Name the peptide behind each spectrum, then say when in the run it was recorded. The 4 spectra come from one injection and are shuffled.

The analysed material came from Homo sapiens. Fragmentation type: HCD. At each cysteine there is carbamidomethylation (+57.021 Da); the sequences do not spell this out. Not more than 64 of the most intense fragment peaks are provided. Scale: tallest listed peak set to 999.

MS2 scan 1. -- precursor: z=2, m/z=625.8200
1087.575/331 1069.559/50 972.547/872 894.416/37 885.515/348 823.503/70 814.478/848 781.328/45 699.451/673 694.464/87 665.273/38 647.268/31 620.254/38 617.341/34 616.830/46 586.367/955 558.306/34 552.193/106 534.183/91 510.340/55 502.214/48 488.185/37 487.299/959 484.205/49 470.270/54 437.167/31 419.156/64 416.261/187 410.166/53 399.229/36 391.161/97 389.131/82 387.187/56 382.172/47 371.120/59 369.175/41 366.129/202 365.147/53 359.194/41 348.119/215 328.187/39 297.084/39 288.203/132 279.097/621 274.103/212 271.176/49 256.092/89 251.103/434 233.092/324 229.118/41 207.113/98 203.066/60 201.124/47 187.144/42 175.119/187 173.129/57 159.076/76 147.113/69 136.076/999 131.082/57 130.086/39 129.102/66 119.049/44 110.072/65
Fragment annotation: immonium Y at 136.076, y4 at 487.299, y5 at 586.367, y9 at 972.547, y7 at 814.478, y6 at 699.451, b2 at 279.097, a2 at 251.103, y8 at 885.515, y10 at 1087.575, b3-H2O at 348.119, internal DSA at 274.103, b3 at 366.129, y3 at 416.261, y1 at 175.119, y2 at 288.203, b5 at 552.193, b5-H2O at 534.183, internal DSA-H2O at 256.092, internal DSAD at 389.131, internal SA at 159.076, b4-H2O at 419.156, internal DS at 203.066, internal SA-CO at 131.082, internal SADL at 387.187, y4-NH3 at 470.270, y10-H2O at 1069.559, y2-NH3 at 271.176, internal DL-CO at 201.124, internal DL at 229.118, internal DLV at 328.187, b6 at 665.273, b6-H2O at 647.268, b4 at 437.167
Likeliest peptide: YDSADLVAQLR, probability 99%
Elution time: 45.0 minutes

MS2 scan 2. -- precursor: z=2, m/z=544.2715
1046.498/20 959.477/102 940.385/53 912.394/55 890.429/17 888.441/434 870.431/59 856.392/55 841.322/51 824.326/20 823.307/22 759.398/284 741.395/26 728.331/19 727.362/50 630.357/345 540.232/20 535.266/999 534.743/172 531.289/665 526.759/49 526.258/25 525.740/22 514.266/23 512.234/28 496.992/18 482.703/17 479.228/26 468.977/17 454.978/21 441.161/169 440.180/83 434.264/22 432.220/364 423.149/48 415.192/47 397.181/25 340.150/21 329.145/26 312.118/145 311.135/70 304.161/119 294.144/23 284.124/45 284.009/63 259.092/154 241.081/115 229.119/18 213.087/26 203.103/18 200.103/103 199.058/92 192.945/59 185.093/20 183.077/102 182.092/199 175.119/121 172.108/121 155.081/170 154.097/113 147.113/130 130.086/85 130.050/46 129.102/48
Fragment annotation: precursor-H2O++ at 535.266, y4 at 531.289, y7 at 888.441, y3 at 432.220, y5 at 630.357, y6 at 759.398, b2-H2O at 182.092, b4-NH3 at 441.161, internal EE at 259.092, b3-NH3 at 312.118, a2 at 172.108, y1 at 175.119, y2 at 304.161, internal EE-H2O at 241.081, b2 at 200.103, y8 at 959.477, b2-NH3 at 183.077, b4-H2O at 440.180, b3-H2O at 311.135, y7-H2O at 870.431, y3-NH3 at 415.192, b3 at 329.145, y6-H2O at 741.395, y4-NH3 at 514.266, b5-NH3 at 540.232, internal EV at 229.119
Likeliest peptide: QAEEVVQER, probability 99%
Elution time: 25.0 minutes

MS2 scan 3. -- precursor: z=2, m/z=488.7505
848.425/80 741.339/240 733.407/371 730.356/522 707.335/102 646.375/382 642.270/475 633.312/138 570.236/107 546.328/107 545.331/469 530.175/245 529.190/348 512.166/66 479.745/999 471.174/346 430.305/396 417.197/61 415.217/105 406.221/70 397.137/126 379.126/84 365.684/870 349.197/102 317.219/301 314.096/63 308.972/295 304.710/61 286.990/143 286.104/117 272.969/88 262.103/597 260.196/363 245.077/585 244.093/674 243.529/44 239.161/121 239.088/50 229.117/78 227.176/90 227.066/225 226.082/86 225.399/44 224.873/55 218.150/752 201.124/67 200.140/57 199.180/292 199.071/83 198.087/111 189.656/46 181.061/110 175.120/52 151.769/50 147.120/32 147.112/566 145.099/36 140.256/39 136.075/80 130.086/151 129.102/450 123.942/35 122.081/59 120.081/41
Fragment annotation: precursor-H2O++ at 479.745, y2 at 218.150, b2 at 244.093, y1 at 147.112, b6-H2O at 642.270, y5 at 545.331, y1-H2O at 129.102, y4 at 430.305, y6 at 646.375, y7 at 733.407, b5-H2O at 529.190, y3 at 317.219, b5-NH3 at 530.175, b7-H2O at 741.339, b2-NH3 at 227.066, y1-NH3 at 130.086, b2-H2O at 226.082, y8 at 848.425, internal DL at 229.117, y2-NH3 at 201.124, b3-NH3 at 314.096, internal STDL at 417.197, y2-H2O at 200.140
Likeliest peptide: QDSTDLVAK, probability 99%
Elution time: 26.7 minutes

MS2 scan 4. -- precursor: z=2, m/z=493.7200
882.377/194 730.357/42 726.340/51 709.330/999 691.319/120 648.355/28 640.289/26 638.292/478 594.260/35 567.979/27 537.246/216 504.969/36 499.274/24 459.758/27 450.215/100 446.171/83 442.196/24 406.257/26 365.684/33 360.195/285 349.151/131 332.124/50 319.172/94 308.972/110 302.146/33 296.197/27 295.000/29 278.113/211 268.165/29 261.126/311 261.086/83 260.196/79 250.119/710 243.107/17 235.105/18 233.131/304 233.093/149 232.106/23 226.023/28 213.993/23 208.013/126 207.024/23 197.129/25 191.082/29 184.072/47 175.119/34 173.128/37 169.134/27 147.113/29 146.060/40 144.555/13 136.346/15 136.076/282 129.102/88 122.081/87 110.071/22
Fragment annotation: y7 at 709.330, a2 at 250.119, y6 at 638.292, immonium Y at 136.076, y5 at 537.246, b2 at 278.113, b3 at 349.151, y7-H2O at 691.319, y4 at 450.215, y3 at 319.172, b2-NH3 at 261.086, b3-NH3 at 332.124, y1 at 175.119, y3-NH3 at 302.146
Likeliest peptide: NYATSMGSR, probability 99%
Elution time: 26.7 minutes